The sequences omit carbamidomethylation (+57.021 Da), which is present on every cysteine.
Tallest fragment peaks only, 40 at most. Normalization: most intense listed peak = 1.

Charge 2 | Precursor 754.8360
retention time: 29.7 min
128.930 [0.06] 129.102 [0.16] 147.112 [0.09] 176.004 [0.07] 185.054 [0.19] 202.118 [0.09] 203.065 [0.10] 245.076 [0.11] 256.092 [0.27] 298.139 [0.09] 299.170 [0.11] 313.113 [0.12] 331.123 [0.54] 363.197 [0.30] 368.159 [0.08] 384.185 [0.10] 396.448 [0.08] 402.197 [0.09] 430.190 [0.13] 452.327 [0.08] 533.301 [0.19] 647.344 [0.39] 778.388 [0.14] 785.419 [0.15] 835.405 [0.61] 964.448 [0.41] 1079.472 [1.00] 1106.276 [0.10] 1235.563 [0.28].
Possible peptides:
  DSAGVDEGMNGLSTR [99%]
Molecular formula: C58H97N19O26S | Theoretical neutral mass: 1507.6573 Da | Precursor mass error: +0.1 ppm | Intensity explained: 79% | Backbone bonds with an ion: 10 of 14 | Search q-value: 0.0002
Assigned peaks:
128.930 [0.06] [unknown] 129.102 [0.16] [unknown] 147.112 [0.09] [unknown] 176.004 [0.07] [unknown] 185.054 [0.19] [b_2-H2O] 202.118 [0.09] [unknown] 203.065 [0.10] [b_2] 245.076 [0.11] [int(DE)] 256.092 [0.27] [b_3-H2O] 298.139 [0.09] [unknown] 299.170 [0.11] [unknown] 313.113 [0.12] [b_4-H2O] 331.123 [0.54] [b_4] 363.197 [0.30] [y_3] 368.159 [0.08] [unknown] 384.185 [0.10] [unknown] 396.448 [0.08] [unknown] 402.197 [0.09] [a_5] 430.190 [0.13] [b_5] 452.327 [0.08] [unknown] 533.301 [0.19] [y_5] 647.344 [0.39] [y_6] 778.388 [0.14] [y_7] 785.419 [0.15] [unknown] 835.405 [0.61] [y_8] 964.448 [0.41] [y_9] 1079.472 [1.00] [y_10] 1106.276 [0.10] [unknown] 1235.563 [0.28] [y_12].

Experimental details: Enzyme: trypsin. Which instrument and fragmentation? Orbitrap Fusion Lumos and HCD.